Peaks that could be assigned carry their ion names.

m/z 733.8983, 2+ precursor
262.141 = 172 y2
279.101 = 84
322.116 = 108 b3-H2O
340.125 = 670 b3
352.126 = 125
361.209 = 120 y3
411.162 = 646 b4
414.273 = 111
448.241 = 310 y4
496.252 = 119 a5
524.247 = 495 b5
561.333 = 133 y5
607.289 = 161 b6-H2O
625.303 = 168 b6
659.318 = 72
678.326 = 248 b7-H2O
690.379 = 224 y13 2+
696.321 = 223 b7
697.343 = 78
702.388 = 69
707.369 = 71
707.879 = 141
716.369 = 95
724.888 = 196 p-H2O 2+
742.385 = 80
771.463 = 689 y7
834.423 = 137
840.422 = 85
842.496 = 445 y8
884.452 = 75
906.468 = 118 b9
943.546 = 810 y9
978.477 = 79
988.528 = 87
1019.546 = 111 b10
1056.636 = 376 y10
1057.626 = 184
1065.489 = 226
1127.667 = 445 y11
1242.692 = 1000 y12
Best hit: SHDALTAPLLSVDK (confident)
Mods: none
Chemical formula: C64H107N17O22
Theoretical neutral mass: 1465.7777 Da
Precursor error: +3.0 ppm
Matched intensity: 82%
Order not fixed by the main ion series: P8-L9, D13-K14

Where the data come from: Protease used: trypsin. Setup: Orbitrap Exploris 480, HCD.